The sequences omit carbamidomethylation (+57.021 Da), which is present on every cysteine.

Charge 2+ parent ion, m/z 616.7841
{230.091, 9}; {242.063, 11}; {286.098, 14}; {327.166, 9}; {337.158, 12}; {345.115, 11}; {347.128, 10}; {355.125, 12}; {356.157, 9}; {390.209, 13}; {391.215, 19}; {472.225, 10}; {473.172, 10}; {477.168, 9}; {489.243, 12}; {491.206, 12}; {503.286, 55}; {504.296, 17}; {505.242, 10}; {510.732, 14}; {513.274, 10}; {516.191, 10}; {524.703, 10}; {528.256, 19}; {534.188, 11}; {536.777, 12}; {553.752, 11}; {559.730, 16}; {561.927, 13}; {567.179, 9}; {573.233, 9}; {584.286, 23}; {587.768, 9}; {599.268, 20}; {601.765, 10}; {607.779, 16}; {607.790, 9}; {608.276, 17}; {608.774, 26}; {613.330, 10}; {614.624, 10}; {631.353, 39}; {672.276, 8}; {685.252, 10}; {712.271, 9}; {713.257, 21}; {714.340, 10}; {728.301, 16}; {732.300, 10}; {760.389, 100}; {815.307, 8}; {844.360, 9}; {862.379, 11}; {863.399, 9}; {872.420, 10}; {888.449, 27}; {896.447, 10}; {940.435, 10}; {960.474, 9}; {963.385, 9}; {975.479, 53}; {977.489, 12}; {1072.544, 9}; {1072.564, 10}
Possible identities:
- CPSQEQIQSR	0.99
Molecular formula: C48H81N17O19S
Calculated mass: 1231.5615 Da
Error: -6.4 ppm
Intensity explained: 45%
Bond coverage: 7 of 9
Source protein: Fibroleukin (FGL2, Q14314)
Position in protein: 194-203
Observed mass: 1231.554 Da
Order not shown by the fragments: Q8-R10
Labelled peaks:
a2: 230.091
y3: 390.209
y4: 503.286
y9-NH3++: 528.256
y9++: 536.777
precursor-H2O++: 607.779
precursor-NH3++: 608.276
precursor-NH3++ 13C: 608.774
y5-H2O: 613.330
y5: 631.353
b6-H2O: 712.271
b6-NH3: 713.257
y6: 760.389
y7: 888.449
y8: 975.479
y9: 1072.544

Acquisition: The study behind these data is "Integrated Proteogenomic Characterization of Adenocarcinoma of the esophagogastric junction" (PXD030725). The sample originates from Homo sapiens. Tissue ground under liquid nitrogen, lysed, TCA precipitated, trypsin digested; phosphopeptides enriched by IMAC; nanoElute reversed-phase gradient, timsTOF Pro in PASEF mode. Proteins were digested with trypsin.